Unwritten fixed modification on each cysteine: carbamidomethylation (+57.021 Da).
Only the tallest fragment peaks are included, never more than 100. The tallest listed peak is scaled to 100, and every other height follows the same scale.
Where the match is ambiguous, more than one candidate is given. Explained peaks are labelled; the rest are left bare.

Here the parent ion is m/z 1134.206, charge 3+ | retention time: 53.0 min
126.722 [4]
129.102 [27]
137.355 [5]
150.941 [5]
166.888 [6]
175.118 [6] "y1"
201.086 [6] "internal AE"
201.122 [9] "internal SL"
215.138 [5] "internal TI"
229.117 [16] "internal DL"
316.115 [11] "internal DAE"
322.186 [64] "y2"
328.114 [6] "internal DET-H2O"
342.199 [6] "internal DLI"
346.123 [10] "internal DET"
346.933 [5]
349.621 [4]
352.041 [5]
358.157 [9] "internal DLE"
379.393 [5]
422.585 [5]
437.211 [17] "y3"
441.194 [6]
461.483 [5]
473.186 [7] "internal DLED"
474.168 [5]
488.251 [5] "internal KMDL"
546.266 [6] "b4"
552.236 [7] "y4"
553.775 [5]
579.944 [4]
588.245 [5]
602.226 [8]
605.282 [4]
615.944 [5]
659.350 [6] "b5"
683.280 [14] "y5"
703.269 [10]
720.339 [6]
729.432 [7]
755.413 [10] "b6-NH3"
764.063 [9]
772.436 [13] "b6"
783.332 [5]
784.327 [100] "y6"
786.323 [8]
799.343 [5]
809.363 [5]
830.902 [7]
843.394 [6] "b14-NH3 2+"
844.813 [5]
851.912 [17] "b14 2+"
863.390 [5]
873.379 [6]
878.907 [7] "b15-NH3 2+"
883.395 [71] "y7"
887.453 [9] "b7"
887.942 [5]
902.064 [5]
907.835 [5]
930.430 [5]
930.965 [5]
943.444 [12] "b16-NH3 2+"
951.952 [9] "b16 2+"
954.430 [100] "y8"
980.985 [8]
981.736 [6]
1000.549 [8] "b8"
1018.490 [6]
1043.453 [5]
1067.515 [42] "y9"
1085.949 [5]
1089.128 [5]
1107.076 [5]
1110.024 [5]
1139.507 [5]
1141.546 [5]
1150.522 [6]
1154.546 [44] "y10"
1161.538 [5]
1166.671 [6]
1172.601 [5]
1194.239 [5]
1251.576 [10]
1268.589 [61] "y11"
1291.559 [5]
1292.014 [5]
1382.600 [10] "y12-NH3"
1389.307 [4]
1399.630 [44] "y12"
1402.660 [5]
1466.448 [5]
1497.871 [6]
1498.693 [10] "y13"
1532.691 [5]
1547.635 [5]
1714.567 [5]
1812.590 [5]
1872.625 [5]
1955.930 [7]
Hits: {"[Carbamyl]-KKMDLIDLEDETIDAEVMNSLAVTMDDFR": 0.90, "KK[Carbamyl]MDLIDLEDETIDAEVMNSLAVTMDDFR": 0.05}
PTMs: carbamylation on the N-terminus; Matched intensity: 68%; Bonds covered: 19 of 28; Protein: Transitional endoplasmic reticulum ATPase (VCP, P55072); Location: 425-453; Neutral mass: 3399.596 Da

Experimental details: The biological material was derived from Homo sapiens. Sample conditions: clinical group: histologically normal; time: fetal; material: ovary; extract: basic reversed-phase peptide fractionation; method: basic reversed-phase fractionation, LTQ Orbitrap Velos; fraction: 25. Protein cleavage by trypsin. Fragmentation was carried out by HCD.